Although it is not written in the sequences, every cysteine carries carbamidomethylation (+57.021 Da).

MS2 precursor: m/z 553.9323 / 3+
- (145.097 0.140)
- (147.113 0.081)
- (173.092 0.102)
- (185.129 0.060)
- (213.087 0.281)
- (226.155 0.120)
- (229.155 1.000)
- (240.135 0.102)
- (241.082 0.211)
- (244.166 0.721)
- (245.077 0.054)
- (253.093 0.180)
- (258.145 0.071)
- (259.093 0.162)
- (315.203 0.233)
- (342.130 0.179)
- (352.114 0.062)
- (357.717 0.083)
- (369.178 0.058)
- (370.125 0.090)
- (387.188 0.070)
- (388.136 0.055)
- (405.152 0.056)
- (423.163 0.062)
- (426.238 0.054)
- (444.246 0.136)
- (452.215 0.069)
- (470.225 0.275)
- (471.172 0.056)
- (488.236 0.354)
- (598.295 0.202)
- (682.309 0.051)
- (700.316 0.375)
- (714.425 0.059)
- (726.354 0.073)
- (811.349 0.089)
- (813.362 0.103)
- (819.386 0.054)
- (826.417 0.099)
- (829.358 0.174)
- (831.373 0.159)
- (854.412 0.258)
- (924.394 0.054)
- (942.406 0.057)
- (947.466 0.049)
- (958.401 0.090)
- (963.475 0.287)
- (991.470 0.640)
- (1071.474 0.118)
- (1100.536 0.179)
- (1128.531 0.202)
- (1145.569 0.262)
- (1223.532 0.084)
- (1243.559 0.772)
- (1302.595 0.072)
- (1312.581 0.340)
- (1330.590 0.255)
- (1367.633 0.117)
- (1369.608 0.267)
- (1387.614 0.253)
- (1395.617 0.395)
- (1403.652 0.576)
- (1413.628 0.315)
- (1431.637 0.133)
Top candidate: TAPRGDQQHHDSTPL
Confidence: high
Molecular formula: C68H106N24O25; Calculated mass: 1658.7761 Da; Matched intensity: 41%; Protein match: RRM domain-containing protein (sup-26, D5MCR3); Position in protein: 131-145; Precursor neutral mass: 1658.775 Da
Ion assignments:
- 145.097: a2
- 173.092: b2
- 229.155: y2
- 598.295: b6
- 726.354: b7
- 826.417: a8
- 854.412: b8
- 963.475: a9
- 991.470: b9
- 1100.536: a10
- 1128.531: b10
- 1243.559: b11
- 1302.595: a12
- 1312.581: b12-H2O
- 1330.590: b12
- 1413.628: b13-H2O
- 1431.637: b13

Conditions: This one is from Caenorhabditis elegans. Sample details: strain: syp-4::ha(ie29); gfp::cosa-1(meIs8); genotype: HA-tagged SYP-4, GFP-tagged COSA-1; material: meiotic nuclei from germline; time: young adult (48 hours after L1); medium: peptone-enriched nematode growth medium with E. coli OP50; treatment: bait: anti-HA antibody (SYP-4::HA); extract: anti-HA immunoprecipitation, in-gel digestion. The proteins were cleaved with chymotrypsin.